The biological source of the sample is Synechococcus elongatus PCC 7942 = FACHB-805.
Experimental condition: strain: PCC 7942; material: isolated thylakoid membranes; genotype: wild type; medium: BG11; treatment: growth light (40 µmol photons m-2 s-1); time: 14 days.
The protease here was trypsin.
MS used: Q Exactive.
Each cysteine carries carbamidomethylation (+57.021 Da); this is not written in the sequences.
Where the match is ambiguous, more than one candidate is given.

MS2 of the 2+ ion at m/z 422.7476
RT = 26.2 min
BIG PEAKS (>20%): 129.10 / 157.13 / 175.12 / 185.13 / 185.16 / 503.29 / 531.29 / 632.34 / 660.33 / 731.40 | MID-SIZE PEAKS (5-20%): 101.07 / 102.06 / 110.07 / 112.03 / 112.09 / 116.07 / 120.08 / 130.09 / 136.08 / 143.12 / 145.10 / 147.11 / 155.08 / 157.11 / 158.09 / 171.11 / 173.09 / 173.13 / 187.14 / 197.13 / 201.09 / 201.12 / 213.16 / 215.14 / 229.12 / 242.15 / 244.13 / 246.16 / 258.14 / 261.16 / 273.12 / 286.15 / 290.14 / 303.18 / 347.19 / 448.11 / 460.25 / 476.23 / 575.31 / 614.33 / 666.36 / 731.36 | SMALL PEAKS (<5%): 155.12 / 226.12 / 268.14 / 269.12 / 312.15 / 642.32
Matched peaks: y(1) +R at 175.12, y(2) +Q at 303.18, y(4) +SL at 503.29, y(5) +E at 632.34, y(6) +V at 731.40, b(2) +IV at 213.16, y(1)-H2O at 157.11, y(1)-NH3 at 158.09, y(2)-NH3 at 286.15, y(5)-H2O at 614.33, a(2) at 185.16, internal-SL-CO at 173.13, internal-SL at 201.12, internal-VE at 229.12, internal-LQ at 242.15, imm. Q at 101.07, imm. E at 102.06, imm. R-NH3 at 112.09
Match: IVESLQR [near certain]
Molecular formula: C36H65N11O12
Monoisotopic mass: 843.4814 Da
Precursor error: -0.9 ppm
Matched intensity: 52%
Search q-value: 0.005
Precursor neutral mass: 843.481 Da
Order not fixed by the main ion series: S4-L5